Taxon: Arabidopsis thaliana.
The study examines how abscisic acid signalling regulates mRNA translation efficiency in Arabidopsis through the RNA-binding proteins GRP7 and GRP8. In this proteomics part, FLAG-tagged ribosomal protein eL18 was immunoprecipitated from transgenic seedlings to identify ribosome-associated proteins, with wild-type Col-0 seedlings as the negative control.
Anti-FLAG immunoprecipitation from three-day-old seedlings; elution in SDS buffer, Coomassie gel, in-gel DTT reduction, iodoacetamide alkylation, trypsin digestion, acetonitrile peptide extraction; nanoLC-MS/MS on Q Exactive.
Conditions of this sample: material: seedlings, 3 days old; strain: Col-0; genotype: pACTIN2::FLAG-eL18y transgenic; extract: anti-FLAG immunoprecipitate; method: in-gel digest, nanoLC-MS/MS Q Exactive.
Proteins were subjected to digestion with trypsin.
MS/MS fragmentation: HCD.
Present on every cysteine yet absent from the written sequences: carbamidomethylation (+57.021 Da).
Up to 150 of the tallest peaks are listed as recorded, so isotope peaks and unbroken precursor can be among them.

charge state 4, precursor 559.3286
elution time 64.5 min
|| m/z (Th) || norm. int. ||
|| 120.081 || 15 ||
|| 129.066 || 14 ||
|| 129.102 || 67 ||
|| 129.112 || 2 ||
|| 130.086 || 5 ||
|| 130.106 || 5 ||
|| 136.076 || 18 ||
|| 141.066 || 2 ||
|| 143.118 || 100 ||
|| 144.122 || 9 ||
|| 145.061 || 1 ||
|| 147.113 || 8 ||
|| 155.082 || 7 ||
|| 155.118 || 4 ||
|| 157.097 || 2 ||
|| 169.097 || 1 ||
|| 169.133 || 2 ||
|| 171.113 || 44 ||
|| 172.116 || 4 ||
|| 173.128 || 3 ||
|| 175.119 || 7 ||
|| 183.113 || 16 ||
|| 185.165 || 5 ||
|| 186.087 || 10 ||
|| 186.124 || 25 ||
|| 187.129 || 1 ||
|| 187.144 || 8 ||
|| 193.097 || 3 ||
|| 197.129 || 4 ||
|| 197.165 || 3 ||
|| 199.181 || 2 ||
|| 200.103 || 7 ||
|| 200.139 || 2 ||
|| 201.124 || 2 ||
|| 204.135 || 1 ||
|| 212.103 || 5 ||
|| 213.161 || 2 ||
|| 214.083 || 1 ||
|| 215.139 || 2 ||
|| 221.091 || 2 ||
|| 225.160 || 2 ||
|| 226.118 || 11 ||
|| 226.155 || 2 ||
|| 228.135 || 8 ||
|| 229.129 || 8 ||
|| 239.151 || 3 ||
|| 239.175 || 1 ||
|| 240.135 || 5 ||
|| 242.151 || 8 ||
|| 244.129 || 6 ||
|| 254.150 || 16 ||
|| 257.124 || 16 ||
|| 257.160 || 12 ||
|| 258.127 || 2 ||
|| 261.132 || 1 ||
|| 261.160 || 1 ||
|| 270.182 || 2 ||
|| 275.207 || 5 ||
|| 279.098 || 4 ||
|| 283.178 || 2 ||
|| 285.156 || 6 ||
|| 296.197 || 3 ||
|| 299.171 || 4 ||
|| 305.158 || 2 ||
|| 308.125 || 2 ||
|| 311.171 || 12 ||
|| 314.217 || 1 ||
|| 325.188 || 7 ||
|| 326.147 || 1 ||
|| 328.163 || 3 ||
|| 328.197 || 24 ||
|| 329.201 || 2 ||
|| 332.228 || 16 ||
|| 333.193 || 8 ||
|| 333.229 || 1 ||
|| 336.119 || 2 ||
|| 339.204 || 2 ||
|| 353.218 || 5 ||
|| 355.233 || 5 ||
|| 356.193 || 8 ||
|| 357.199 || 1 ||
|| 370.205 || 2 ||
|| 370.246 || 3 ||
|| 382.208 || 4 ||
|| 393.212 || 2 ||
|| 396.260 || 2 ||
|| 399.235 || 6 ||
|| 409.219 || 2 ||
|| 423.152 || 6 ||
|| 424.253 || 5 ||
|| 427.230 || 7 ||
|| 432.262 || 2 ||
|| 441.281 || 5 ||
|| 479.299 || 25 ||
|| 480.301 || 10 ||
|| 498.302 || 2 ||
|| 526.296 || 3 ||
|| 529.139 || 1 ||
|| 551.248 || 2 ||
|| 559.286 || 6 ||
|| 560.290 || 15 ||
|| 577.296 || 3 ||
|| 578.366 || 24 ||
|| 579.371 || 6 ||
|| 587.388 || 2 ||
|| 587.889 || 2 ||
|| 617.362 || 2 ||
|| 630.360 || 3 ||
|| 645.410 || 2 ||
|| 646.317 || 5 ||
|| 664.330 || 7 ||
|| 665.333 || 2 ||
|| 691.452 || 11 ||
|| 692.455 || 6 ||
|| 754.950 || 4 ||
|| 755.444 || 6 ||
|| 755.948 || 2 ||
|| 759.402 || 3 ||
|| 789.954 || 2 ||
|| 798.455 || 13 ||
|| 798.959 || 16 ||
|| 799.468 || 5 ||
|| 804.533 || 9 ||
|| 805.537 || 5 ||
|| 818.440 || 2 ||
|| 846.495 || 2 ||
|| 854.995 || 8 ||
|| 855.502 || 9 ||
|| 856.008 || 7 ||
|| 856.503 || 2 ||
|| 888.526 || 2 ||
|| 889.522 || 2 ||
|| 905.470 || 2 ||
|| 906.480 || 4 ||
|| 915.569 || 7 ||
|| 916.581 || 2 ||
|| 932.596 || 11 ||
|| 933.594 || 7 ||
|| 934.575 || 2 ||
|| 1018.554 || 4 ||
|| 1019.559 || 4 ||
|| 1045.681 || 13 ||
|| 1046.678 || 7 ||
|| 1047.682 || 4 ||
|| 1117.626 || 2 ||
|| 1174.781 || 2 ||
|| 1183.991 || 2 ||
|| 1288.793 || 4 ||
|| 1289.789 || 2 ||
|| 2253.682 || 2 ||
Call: AVAGAGVLSGYDKLQLIVFGKK [99%]
Mods: none; Chemical formula: C104H172N26O28; Mass error: +0.8 ppm; Bonds covered: 19 of 21; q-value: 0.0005; Taxon: Arabidopsis thaliana; Precursor neutral mass: 2233.285 Da
Peak labels:
120.081,immonium F
129.066,internal AG
129.102,y1-H2O
130.086,y1-NH3
130.106,y1-H2O iso1
136.076,immonium Y
143.118,a2
144.122,a2 iso1
145.061,internal SG
147.113,y1
157.097,internal GV
171.113,b2
172.116,b2 iso1
173.128,internal LS-CO
183.113,internal LS-H2O
185.165,internal VL-CO
186.087,internal GAG
186.124,internal GK
187.129,internal GK iso1
193.097,internal GY-CO
200.103,internal AGA
201.124,internal LS
213.161,internal VL
221.091,internal GY
228.135,internal VAG
242.151,b3
244.129,internal DK
257.124,internal AGAG
258.127,internal AGAG iso1
270.182,internal GVL
275.207,y2
279.098,internal YD
285.156,internal GAGV
299.171,b4
308.125,internal SGY
314.217,y3-H2O
332.228,y3
333.193,internal FGK
333.229,y3 iso1
336.119,internal GYD
355.233,internal LQL
370.205,b5
370.246,internal KLQ
399.235,a6
409.219,b6-H2O
423.152,internal SGYD
427.230,b6
432.262,internal VFGK
479.299,y4
480.301,y4 iso1
498.302,a7
526.296,b7
578.366,y5
579.371,y5 iso1
587.388,y10++
587.889,y10++ iso1
691.452,y6
692.455,y6 iso1
754.950,y13++
789.954,y14-NH3++
798.455,y14++
798.959,y14++ iso1
799.468,y14++ iso2
804.533,y7
805.537,y7 iso1
846.495,y15-NH3++
854.995,y15++
855.502,y15++ iso1
856.008,y15++ iso2
856.503,y15++ iso3
915.569,y8-NH3
932.596,y8
933.594,y8 iso1
1045.681,y9
1046.678,y9 iso1
1047.682,y9 iso2
1288.793,y11
1289.789,y11 iso1